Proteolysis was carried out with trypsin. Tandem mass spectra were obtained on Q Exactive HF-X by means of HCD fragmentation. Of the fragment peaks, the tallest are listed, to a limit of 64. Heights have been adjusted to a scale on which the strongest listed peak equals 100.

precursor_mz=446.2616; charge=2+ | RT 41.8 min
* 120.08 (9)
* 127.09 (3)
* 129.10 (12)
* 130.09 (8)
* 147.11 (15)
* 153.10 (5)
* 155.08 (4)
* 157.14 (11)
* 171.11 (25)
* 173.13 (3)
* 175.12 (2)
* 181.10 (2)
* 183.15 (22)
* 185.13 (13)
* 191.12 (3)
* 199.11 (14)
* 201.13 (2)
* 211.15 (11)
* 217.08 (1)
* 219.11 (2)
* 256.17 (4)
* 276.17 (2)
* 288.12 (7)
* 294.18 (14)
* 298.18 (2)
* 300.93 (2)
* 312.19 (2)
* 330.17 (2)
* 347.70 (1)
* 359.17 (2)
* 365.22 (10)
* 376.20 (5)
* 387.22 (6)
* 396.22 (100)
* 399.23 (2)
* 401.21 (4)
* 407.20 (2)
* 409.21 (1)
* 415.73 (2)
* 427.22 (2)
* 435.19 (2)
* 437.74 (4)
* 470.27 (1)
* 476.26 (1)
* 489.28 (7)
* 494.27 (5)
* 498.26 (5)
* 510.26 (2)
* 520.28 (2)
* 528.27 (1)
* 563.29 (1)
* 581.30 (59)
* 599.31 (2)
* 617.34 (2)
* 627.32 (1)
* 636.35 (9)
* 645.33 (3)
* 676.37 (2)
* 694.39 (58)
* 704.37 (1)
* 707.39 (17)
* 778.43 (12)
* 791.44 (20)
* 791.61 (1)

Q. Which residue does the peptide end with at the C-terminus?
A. Arginine (R)

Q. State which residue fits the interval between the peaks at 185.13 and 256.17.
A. Measured gap 71.04 versus residue mass 71.04: a match to alanine (A).

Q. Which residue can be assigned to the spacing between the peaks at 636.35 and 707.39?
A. A gap of 71.04 fits alanine (A), residue mass 71.04.

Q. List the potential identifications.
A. IAAFLSNR
Posterior probability: 99%

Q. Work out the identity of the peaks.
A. 175.12 y1 | 376.20 y3 | 489.28 y4 | 636.35 y5 | 707.39 y6 | 778.43 y7 | 185.13 b2 | 256.17 b3 | 359.17 y3-NH3 | 157.14 a2 | 120.08 Imm-F
Probably co-isolated: TPLSEAFK, 2+, precursor 446.75. Ions: 147.11 y1 | 199.11 b2 | 294.18 y2 | 312.19 b3 | 365.22 y3 | 399.23 b4 | 494.27 y4 | 528.27 b5 | 581.30 y5 | 599.31 b6 | 694.39 y6 | 791.44 y7